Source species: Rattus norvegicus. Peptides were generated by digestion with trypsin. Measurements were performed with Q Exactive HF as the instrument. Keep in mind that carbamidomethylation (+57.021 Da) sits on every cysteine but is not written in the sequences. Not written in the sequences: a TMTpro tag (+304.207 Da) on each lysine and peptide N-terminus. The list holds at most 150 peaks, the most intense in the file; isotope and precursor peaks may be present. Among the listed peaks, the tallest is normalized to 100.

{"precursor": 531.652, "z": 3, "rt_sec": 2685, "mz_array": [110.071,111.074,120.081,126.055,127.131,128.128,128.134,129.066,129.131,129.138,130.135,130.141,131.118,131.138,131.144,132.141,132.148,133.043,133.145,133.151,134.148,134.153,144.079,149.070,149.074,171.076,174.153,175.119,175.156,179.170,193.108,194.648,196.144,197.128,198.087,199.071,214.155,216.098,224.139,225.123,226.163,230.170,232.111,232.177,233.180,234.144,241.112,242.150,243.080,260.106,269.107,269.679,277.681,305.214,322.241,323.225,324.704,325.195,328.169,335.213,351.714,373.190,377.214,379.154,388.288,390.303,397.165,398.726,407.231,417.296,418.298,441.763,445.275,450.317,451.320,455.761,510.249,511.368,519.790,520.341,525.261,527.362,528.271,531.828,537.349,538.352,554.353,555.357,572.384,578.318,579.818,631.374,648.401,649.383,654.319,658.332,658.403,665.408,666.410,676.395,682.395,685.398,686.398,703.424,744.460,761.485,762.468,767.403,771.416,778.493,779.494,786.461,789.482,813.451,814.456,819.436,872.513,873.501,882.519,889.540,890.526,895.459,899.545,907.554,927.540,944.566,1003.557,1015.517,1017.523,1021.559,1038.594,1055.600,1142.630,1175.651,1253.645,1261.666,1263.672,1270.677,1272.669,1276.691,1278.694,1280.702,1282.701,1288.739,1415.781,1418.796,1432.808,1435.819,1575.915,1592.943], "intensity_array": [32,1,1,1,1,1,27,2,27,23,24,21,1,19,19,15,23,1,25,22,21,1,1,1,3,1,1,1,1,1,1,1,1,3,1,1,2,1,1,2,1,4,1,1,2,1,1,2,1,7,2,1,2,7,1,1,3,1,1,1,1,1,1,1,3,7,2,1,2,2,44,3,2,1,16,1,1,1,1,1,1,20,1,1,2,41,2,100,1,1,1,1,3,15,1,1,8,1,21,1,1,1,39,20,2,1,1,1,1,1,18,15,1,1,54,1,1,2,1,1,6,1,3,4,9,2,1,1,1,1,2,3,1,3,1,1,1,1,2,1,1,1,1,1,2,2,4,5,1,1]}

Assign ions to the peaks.
451.320 y1 +K, 226.163 y1^2, 538.352 y2 +S, 269.679 y2^2, 666.410 y3 +Q, 779.494 y4 +L, 907.554 y5 +Q, 1038.594 y6 +M, 1175.651 y7 +H, 418.298 b1 +L, 555.357 b2 +H, 686.398 b3 +M, 814.456 b4 +Q, 927.540 b5 +L, 1055.600 b6 +Q, 1142.630 b7 +S, 520.341 y2-H2O, 648.401 y3-H2O, 649.383 y3-NH3, 324.704 y3-H2O^2, 325.195 y3-NH3^2, 761.485 y4-H2O, 762.468 y4-NH3, 889.540 y5-H2O, 890.526 y5-NH3, 445.275 y5-H2O^2, 1021.559 y6-NH3, 579.818 y7-NH3^2, 537.349 b2-H2O, 398.726 b4-H2O^2, 455.761 b5-NH3^2, 390.303 a1, 527.362 a2, 658.403 a3, 786.461 a4, 899.545 a5, 1592.943 parent, 198.087 int QS-H2O, 214.155 int QL-CO, 216.098 int QS, 232.111 int MQ-CO, 241.112 int HM-CO, 242.150 int QL, 260.106 int MQ, 269.107 int HM, 373.190 int MQL, 397.165 int HMQ, 510.249 int HMQL, 110.071 imm(H), 305.214 cleaved tag, 127.131 reporter, 128.128 reporter, 128.134 reporter, 129.131 reporter, 129.138 reporter, 130.135 reporter, 130.141 reporter, 131.138 reporter, 131.144 reporter, 132.141 reporter, 132.148 reporter, 133.145 reporter, 133.151 reporter, 134.148 reporter, 134.153 reporter, 111.074 imm(H)+i

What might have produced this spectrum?
LHMQLQSK
Match confidence: 99%
Close rivals: none

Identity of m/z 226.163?
The signal at m/z 226.163 is annotated y1^2: the last residue (K), charge 2+.

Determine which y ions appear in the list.
y1, y2, y3, y4, y5, y6 and y7.

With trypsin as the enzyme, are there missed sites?
No site was missed.

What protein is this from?
Beta-soluble NSF attachment protein (Napb, P85969), residues 71 to 78.